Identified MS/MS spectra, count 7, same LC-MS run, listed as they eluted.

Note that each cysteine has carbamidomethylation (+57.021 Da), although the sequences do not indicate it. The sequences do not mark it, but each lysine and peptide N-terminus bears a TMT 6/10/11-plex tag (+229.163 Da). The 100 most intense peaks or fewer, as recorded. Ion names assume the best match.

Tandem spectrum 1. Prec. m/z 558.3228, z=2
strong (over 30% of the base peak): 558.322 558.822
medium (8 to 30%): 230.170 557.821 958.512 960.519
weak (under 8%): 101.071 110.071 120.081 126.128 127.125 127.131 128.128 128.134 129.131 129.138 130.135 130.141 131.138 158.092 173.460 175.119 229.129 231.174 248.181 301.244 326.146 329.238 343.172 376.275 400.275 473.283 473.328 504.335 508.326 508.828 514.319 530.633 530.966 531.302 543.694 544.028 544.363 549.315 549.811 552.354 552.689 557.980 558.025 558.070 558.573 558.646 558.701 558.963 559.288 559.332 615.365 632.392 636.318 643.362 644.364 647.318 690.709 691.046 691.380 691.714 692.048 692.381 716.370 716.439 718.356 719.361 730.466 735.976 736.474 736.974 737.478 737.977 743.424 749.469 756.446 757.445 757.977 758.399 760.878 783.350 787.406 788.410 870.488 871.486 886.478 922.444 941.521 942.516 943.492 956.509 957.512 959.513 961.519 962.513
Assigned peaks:
126.128 reporter ion
127.125 reporter ion
127.131 reporter ion
128.128 reporter ion
128.134 reporter ion
129.131 reporter ion
129.138 reporter ion
130.135 reporter ion
130.141 reporter ion
131.138 reporter ion
158.092 y1-NH3
175.119 y1
229.129 y2-NH3
230.170 intact tag
231.174 intact tag 13C
301.244 a1
329.238 b1
343.172 y3-NH3
400.275 b2
473.283 y4
514.319 b3
549.315 prec-H2O++
549.811 prec-NH3++
558.322 prec++
615.365 a4
643.362 b4
644.364 b4 13C
716.370 y6
756.446 b5
757.445 b5 13C
787.406 y7
788.410 y7 13C
870.488 b6
871.486 b6 13C
941.521 b7
Possible identities:
- VANELNAR - 99%
Backbone bonds with an ion: 7 of 7 | Order not shown by the fragments: none

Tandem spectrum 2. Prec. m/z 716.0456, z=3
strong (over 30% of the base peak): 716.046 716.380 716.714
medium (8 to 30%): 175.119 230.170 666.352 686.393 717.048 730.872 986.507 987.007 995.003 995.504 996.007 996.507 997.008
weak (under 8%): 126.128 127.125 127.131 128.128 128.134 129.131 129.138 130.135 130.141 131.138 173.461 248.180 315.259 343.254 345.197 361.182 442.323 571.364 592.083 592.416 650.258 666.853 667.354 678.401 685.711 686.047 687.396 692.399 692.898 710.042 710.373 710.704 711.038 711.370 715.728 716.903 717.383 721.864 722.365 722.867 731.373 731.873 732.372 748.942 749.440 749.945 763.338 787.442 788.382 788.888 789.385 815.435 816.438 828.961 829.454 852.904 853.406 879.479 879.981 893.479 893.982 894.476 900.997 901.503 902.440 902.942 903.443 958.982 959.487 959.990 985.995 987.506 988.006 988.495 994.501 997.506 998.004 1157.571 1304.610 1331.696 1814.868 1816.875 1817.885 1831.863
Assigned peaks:
126.128 reporter ion
127.125 reporter ion
127.131 reporter ion
128.128 reporter ion
128.134 reporter ion
129.131 reporter ion
129.138 reporter ion
130.135 reporter ion
130.141 reporter ion
131.138 reporter ion
175.119 y1
230.170 intact tag
315.259 a1
343.254 b1
361.182 y3
442.323 b2
571.364 b3
650.258 y5
666.352 y9++
666.853 y9++ 13C
667.354 y9++ 13C2
686.393 b4
687.396 b4 13C
692.399 b8++
692.898 b8++ 13C
710.042 prec-H2O+++
710.373 prec-NH3+++
710.704 prec-NH3+++ 13C
711.038 prec-NH3+++ 13C2
711.370 prec-NH3+++ 13C3
716.046 prec+++
716.380 prec+++ 13C
716.714 prec+++ 13C2
717.048 prec+++ 13C3
721.864 y10-H2O++
722.365 y10-H2O++ 13C
722.867 y10-H2O++ 13C2
730.872 y10++
731.373 y10++ 13C
731.873 y10++ 13C2
732.372 y10++ 13C3
748.942 b9++
749.440 b9++ 13C
749.945 b9++ 13C2
763.338 y6
787.442 a5
788.382 y11++
788.888 y11++ 13C
789.385 y11++ 13C2
815.435 b5
816.438 b5 13C
828.961 b10++
852.904 y12++
853.406 y12++ 13C
893.479 b11++
893.982 b11++ 13C
902.440 y13++
902.942 y13++ 13C
903.443 y13++ 13C2
986.507 b13++
987.007 b13++ 13C
987.506 b13++ 13C2
988.006 b13++ 13C3
1331.696 y9
Possible identities:
- IVEDEPNKICEADR - 99%
Backbone bonds with an ion: 10 of 13 | Order not shown by the fragments: P6-K8, A12-D13

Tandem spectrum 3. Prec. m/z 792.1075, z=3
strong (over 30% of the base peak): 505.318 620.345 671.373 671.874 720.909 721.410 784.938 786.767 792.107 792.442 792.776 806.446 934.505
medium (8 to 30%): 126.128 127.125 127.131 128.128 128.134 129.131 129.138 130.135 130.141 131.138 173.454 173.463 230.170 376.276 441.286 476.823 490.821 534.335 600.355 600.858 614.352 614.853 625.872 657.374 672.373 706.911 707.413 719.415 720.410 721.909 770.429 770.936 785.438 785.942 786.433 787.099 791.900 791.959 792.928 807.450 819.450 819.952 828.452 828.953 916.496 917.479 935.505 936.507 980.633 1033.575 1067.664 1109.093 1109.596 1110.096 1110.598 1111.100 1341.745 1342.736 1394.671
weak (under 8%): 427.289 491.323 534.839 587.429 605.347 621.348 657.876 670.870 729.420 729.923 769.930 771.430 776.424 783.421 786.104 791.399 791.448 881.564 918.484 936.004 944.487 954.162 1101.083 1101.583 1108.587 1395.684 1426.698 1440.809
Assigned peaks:
126.128 reporter ion
127.125 reporter ion
127.131 reporter ion
128.128 reporter ion
128.134 reporter ion
129.131 reporter ion
129.138 reporter ion
130.135 reporter ion
130.141 reporter ion
131.138 reporter ion
230.170 intact tag
376.276 y1
441.286 b3++
490.821 b4++
491.323 b4++ 13C
505.318 y2
534.335 b5++
534.839 b5++ 13C
587.429 b1
605.347 b6-H2O++
614.352 b6++
614.853 b6++ 13C
620.345 y3
621.348 y3 13C
671.373 b7++
671.874 b7++ 13C
672.373 b7++ 13C2
719.415 y4
720.909 b8++
721.410 b8++ 13C
721.909 b8++ 13C2
776.424 b9-NH3++
784.938 b9++
785.438 b9++ 13C
785.942 b9++ 13C2
786.104 prec-H2O+++
786.433 prec-NH3+++
786.767 prec-NH3+++ 13C
787.099 prec-NH3+++ 13C2
792.107 prec+++
792.442 prec+++ 13C
792.776 prec+++ 13C2
806.446 y5
807.450 y5 13C
819.450 b10-H2O++
819.952 b10-H2O++ 13C
828.452 b10++
828.953 b10++ 13C
881.564 b3
916.496 y6-H2O
917.479 y6-NH3
918.484 y6-NH3 13C
934.505 y6
935.505 y6 13C
936.507 y6 13C2
980.633 b4
1033.575 y7
1067.664 b5
1341.745 b7
1394.671 y10
1395.684 y10 13C
1440.809 b8
Possible identities:
- KFFVSCNVQSVDEK - 99%
Backbone bonds with an ion: 12 of 13 | Order not shown by the fragments: none

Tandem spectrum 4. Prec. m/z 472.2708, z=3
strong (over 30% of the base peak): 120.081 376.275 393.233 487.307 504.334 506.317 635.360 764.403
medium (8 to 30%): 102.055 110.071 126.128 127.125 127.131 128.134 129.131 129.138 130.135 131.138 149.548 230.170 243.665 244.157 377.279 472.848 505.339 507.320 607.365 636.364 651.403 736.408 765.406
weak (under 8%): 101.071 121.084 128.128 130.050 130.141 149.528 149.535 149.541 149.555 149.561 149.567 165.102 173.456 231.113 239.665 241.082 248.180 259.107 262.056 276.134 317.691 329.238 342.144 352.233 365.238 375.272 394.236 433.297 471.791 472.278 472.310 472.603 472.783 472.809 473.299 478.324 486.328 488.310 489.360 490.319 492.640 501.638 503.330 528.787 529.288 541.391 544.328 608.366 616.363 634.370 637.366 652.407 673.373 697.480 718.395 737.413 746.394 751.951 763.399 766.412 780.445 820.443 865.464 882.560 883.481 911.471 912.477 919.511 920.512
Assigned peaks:
101.071 immonium Q
102.055 immonium E
120.081 immonium F
121.084 immonium F 13C
126.128 reporter ion
127.125 reporter ion
127.131 reporter ion
128.128 reporter ion
128.134 reporter ion
129.131 reporter ion
129.138 reporter ion
130.135 reporter ion
130.141 reporter ion
131.138 reporter ion
230.170 intact tag
244.157 y2-NH3++
276.134 internal FQ
317.691 y3-NH3++
365.238 a1
376.275 y1
377.279 y1 13C
393.233 b1
394.236 b1 13C
478.324 a2
487.307 y2-NH3
488.310 y2-NH3 13C
504.334 y2
505.339 y2 13C
506.317 b2
507.320 b2 13C
607.365 a3
608.366 a3 13C
634.370 y3-NH3
635.360 b3
636.364 b3 13C
637.366 b3 13C2
651.403 y3
652.407 y3 13C
736.408 a4
737.413 a4 13C
746.394 b4-H2O
764.403 b4
765.406 b4 13C
766.412 b4 13C2
780.445 y4
883.481 a5
911.471 b5
912.477 b5 13C
Possible identities:
- YIEEFQK - 99%
Backbone bonds with an ion: 6 of 6 | Order not shown by the fragments: none

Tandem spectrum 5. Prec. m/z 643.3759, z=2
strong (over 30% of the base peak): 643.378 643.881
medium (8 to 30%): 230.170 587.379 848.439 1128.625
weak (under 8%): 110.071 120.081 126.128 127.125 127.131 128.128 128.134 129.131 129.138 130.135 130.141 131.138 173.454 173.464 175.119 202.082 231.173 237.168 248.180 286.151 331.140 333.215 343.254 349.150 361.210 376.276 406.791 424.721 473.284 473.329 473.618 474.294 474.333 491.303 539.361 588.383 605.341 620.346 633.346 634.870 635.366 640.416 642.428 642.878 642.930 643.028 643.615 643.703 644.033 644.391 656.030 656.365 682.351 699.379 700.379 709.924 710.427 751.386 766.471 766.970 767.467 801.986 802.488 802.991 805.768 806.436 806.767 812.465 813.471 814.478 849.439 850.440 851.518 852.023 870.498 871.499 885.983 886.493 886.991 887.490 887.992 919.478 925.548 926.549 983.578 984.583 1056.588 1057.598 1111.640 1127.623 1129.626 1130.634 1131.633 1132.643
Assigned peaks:
126.128 reporter ion
127.125 reporter ion
127.131 reporter ion
128.128 reporter ion
128.134 reporter ion
129.131 reporter ion
129.138 reporter ion
130.135 reporter ion
130.141 reporter ion
131.138 reporter ion
175.119 y1
230.170 intact tag
231.173 intact tag 13C
286.151 y2-NH3
333.215 a1
361.210 b1
473.284 y4
474.294 b2
587.379 b3
588.383 b3 13C
634.870 prec-NH3++
635.366 prec-NH3++ 13C
643.378 prec++
643.881 prec++ 13C
682.351 y6-NH3
699.379 y6
700.379 y6 13C
812.465 y7
813.471 b5
814.478 b5 13C
870.498 b6
871.499 b6 13C
925.548 y8
926.549 y8 13C
983.578 b7
984.583 b7 13C
1111.640 b8
Possible identities:
- MILPEGIQR - 90%
Backbone bonds with an ion: 7 of 8 | Order not shown by the fragments: P4-E5

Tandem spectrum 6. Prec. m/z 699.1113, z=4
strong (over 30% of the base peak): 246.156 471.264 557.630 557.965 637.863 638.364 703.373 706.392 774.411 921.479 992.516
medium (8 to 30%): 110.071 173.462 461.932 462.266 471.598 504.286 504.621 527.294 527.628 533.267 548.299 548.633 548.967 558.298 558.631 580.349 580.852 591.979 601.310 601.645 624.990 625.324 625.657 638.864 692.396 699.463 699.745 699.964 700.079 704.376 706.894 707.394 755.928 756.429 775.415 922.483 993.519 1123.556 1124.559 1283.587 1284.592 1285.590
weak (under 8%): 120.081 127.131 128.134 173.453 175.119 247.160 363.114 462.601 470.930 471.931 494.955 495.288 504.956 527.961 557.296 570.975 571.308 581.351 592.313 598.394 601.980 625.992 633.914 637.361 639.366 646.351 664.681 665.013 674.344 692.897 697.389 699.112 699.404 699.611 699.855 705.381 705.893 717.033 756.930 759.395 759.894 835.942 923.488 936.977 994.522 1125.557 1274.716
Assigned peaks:
110.071 immonium H
120.081 immonium F
127.131 reporter ion
128.134 reporter ion
175.119 y1
246.156 y2
247.160 y2 13C
363.114 internal CMA
471.264 b8+++
471.598 b8+++ 13C
471.931 b8+++ 13C2
504.286 b9+++
504.621 b9+++ 13C
504.956 b9+++ 13C2
533.267 y5
557.630 b10+++
557.965 b10+++ 13C
558.298 b10+++ 13C2
558.631 b10+++ 13C3
580.349 b6++
580.852 b6++ 13C
581.351 b6++ 13C2
601.310 b11+++
601.645 b11+++ 13C
601.980 b11+++ 13C2
624.990 b12+++
625.324 b12+++ 13C
625.657 b12+++ 13C2
625.992 b12+++ 13C3
637.863 b7++
638.364 b7++ 13C
638.864 b7++ 13C2
639.366 b7++ 13C3
646.351 y6
697.389 b8-H2O++
699.112 prec++++
703.373 y7
704.376 y7 13C
705.381 y7 13C2
706.392 b8++
706.894 b8++ 13C
707.394 b8++ 13C2
755.928 b9++
756.429 b9++ 13C
756.930 b9++ 13C2
774.411 y8
775.415 y8 13C
835.942 b10++
921.479 y9
922.483 y9 13C
923.488 y9 13C2
936.977 b12++
992.516 y10
993.519 y10 13C
994.522 y10 13C2
1123.556 y11
1124.559 y11 13C
1125.557 y11 13C2
1274.716 b7
1283.587 y12
1284.592 y12 13C
1285.590 y12 13C2
Possible identities:
- KICALDDHVCMAFAGLTADAR - 99%
Backbone bonds with an ion: 13 of 20 | Order not shown by the fragments: K1-D6, T17-D19

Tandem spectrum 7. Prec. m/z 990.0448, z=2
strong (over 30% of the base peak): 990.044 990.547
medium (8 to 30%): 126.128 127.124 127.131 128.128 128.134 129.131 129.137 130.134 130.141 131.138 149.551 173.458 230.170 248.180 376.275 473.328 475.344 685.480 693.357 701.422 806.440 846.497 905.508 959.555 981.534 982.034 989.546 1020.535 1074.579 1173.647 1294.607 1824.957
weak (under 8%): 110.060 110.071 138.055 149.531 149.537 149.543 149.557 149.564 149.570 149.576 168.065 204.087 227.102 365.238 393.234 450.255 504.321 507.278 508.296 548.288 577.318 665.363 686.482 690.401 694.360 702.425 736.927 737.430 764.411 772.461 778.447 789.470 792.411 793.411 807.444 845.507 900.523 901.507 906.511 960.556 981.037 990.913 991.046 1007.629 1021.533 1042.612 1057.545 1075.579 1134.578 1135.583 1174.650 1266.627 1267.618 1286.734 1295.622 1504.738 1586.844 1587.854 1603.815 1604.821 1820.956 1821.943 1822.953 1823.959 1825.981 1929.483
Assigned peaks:
126.128 reporter ion
127.124 reporter ion
127.131 reporter ion
128.128 reporter ion
128.134 reporter ion
129.131 reporter ion
129.137 reporter ion
130.134 reporter ion
130.141 reporter ion
131.138 reporter ion
230.170 intact tag
365.238 a1
376.275 y1
393.234 b1
450.255 b2
475.344 y2
507.278 b3
665.363 a4
685.480 y4
686.482 y4 13C
693.357 b4
694.360 b4 13C
778.447 a5
806.440 b5
807.444 b5 13C
845.507 y5
905.508 b6
906.511 b6 13C
959.555 y6
960.556 y6 13C
981.037 prec-H2O++
981.534 prec-NH3++
982.034 prec-NH3++ 13C
990.044 prec++
990.547 prec++ 13C
991.046 prec++ 13C2
1020.535 b7
1021.533 b7 13C
1057.545 y7-NH3
1074.579 y7
1075.579 y7 13C
1134.578 b8
1135.583 b8 13C
1173.647 y8
1174.650 y8 13C
1286.734 y9
1294.607 b9
1504.738 b11
1586.844 y12
1587.854 y12 13C
1603.815 b12
1604.821 b12 13C
Possible identities:
- YGGWIVDNCPIVK - 99%
Backbone bonds with an ion: 11 of 12 | Order not shown by the fragments: P10-I11

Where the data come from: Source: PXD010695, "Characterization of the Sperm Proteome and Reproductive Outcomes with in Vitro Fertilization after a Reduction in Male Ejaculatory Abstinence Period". Taxonomy: Homo sapiens. Recorded for this sample: material: sperm from semen; clinical group: normal. The protein sample was treated with trypsin for digestion. MS instrument: Orbitrap Fusion | fragmentation: HCD.